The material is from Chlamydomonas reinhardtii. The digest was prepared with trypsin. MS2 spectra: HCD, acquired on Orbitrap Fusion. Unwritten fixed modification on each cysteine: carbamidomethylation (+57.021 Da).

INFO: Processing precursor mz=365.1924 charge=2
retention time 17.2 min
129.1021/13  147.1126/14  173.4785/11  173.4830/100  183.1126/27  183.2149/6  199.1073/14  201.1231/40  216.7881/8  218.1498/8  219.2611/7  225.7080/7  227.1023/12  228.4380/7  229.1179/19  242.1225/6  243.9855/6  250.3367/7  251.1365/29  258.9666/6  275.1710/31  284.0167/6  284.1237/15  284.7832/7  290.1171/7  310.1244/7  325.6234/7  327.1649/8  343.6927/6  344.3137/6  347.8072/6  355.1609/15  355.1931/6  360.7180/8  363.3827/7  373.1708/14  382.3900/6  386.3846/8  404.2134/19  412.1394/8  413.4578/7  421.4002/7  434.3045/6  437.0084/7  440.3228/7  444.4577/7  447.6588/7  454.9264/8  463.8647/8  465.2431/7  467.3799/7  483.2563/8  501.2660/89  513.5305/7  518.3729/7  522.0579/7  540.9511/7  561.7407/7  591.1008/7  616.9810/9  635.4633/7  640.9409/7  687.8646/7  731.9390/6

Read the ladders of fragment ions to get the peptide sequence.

The precursor appears at m/z 365.1924 with charge 2+; its neutral mass is 728.370 Da.

For the y series, read from the C-terminus and start from water plus a proton (19.018):
y1 147.1126: +128.0948 = K
y2 218.1498: +71.0372 = A
y3 275.1710: +57.0212 = G
y4 404.2134: +129.0424 = E
y5 501.2660: +97.0526 = P
Mass difference, last y ion to MH+: 228.11 = maybe D + L/I, or E + V, or M + P; order not shown

Combined: [228.11 Da]PEGAK. These steps give only the mass of each gap.

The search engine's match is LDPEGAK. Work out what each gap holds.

Gap 228.11 -> LD (228.111)
Whole peptide: calculated 728.370 Da, measured 728.370.

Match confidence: very high, 98%
Fragment ions:
mz,ion
147.1126,y1
218.1498,y2
275.1710,y3
404.2134,y4
501.2660,y5
251.1365,y5^2+
229.1179,b2
129.1021,y1-H2O
483.2563,y5-H2O
201.1231,a2
284.1237,int. PEG
355.1609,int. PEGA